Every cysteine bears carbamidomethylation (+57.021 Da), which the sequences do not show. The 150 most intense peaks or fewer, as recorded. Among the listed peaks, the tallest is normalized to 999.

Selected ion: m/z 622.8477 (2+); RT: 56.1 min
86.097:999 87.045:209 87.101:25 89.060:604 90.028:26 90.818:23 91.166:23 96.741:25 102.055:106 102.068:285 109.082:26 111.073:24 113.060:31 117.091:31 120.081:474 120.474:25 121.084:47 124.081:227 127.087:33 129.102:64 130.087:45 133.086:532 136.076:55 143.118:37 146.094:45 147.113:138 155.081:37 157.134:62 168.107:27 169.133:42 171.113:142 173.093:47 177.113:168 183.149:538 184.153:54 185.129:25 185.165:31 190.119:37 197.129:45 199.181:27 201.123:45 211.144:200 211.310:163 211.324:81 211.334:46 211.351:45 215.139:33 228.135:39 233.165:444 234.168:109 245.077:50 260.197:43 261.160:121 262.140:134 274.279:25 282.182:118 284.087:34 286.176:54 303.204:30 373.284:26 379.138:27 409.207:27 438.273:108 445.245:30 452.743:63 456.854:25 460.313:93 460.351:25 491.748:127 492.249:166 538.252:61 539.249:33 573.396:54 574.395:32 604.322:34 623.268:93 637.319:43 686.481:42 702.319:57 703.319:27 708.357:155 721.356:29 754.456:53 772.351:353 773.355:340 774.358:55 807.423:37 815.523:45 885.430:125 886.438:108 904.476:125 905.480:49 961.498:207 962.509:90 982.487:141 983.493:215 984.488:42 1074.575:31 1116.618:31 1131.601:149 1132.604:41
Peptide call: IGLGPVALDFS[Formyl]K, probability 0.90
PTMs: formylation on S11
Molecular formula: C58H93N13O17
Precursor mass error: -0.3 ppm
Intensity explained: 30%
Bonds covered: 10 of 11
Protein match: Sll0272 protein (sll0272, P74394)
Location: 57-68
Organism: Synechocystis sp.
Residues whose order the peaks leave open: L8-D9
Peak identities: 147.113: y1 | 262.140: y2 | 409.207: y3 | 637.319: y5 | 708.357: y6 | 807.423: y7 | 904.476: y8 | 452.743: y8++ | 961.498: y9 | 1074.575: y10 | 1131.601: y11 | 171.113: b2 | 438.273: b5 | 129.102: y1-H2O | 130.087: y1-NH3 | 143.118: a2 | 228.135: internal-GLG | 86.097: immonium L/I | 120.081: immonium F | 87.101: immonium L/I isotope | 121.084: immonium F isotope | 905.480: y8 isotope | 962.509: y9 isotope | 1132.604: y11 isotope

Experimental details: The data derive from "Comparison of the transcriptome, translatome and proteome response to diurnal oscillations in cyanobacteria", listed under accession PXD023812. Sample organism: Synechocystis sp. PCC 6803 substr. GT-I. Conditions of this sample: strain: PCC 6803 substrain GT-I; material: cells; medium: BG-11; setting: turbidostat photobioreactor, artificial day-night light regime, 7% CO2. The digesting enzyme was trypsin. Which instrument and fragmentation? Q Exactive HF and HCD.